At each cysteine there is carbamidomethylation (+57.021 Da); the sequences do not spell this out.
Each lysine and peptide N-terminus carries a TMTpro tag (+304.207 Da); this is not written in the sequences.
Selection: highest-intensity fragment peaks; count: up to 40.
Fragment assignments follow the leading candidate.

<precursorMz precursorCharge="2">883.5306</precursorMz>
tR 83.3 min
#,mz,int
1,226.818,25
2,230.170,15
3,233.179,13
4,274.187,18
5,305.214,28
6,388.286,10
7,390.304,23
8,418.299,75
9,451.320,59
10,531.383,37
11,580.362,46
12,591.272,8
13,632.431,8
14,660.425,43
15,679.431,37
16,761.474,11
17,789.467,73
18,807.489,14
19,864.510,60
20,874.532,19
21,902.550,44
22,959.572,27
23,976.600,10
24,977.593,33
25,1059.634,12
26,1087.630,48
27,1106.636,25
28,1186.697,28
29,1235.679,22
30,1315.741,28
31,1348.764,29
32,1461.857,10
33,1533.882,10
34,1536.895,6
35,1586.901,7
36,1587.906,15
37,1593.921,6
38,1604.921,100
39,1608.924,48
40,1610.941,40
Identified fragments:
  305.214 intact tag
  390.304 a1
  418.299 b1
  451.320 y1
  531.383 b2
  580.362 y2
  632.431 a3
  660.425 b3
  679.431 y3
  761.474 a4
  789.467 b4
  807.489 y4
  864.510 y5
  874.532 p-H2O²⁺
  902.550 b5
  959.572 b6
  977.593 y6
  1059.634 a7
  1087.630 b7
  1106.636 y7
  1186.697 b8
  1235.679 y8
  1315.741 b9
  1348.764 y9
Candidates, best first:
1. LLEELGQVEK: 0.99
Molecular formula: C67[13C]14H138N14[15N]4O24
Calculated mass: 1765.0482 Da
Intensity explained: 71%
Bond coverage: 9 of 9
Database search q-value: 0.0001
Measured neutral mass: 1765.047 Da

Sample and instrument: Protein cleavage by trypsin. Run on Orbitrap Fusion Lumos.